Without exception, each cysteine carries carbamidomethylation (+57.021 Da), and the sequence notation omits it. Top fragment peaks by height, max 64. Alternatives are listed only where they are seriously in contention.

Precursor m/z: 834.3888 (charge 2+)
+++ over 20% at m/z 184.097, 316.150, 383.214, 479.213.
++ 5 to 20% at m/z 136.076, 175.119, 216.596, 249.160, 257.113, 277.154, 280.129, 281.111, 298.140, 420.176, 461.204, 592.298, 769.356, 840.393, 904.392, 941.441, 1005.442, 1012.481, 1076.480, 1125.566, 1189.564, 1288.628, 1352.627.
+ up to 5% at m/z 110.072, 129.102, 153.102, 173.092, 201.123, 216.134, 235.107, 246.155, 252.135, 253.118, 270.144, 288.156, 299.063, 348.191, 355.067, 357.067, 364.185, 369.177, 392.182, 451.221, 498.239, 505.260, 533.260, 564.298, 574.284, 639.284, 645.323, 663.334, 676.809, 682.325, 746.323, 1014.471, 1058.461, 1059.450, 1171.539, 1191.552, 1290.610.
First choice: SK[Succinyl]YLATASTM[Oxidation]DHAR [99%]
Formula: C69H110N20O26S
Precursor mass error: +0.6 ppm
Bond coverage: 10 of 13
Protein match: Myelin basic protein (Mbp, P04370)
Residues: 144-157
Taxon: Mus musculus
Order taken from the database: S1-K2, A7-S8, T9-M10
Peak annotations: 175.119 = y1, 246.155 = y2, 383.214 = y3, 498.239 = y4, 746.323 = y6, 904.392 = y8, 1005.442 = y9, 1076.480 = y10, 1189.564 = y11, 1352.627 = y12, 316.150 = b2, 479.213 = b3, 592.298 = b4, 663.334 = b5, 682.325 = y6-CH4SO, 769.356 = y7-CH4SO, 840.393 = y8-CH4SO, 941.441 = y9-CH4SO, 1012.481 = y10-CH4SO, 1058.461 = y10-H2O, 1059.450 = y10-NH3, 1125.566 = y11-CH4SO, 1288.628 = y12-CH4SO, 298.140 = b2-H2O, 461.204 = b3-H2O, 574.284 = b4-H2O, 645.323 = b5-H2O, 288.156 = a2, 451.221 = a3, 173.092 = internal AT, 249.160 = internal YL-CO, 277.154 = internal YL, 348.191 = internal YLA, 364.185 = internal K[Succinyl]Y-CO, 392.182 = internal K[Succinyl]Y, 110.072 = immonium H, 136.076 = immonium Y

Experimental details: Sample source (organism): Mus musculus. Conditions of this sample: strain: C57BL/6; material: brain tissue; treatment: sham (saline injection); time: 3 days after surgery; extract: succinyllysine-enriched peptides. Proteins were subjected to digestion with trypsin. Note that the data were acquired on Q Exactive HF with HCD fragmentation.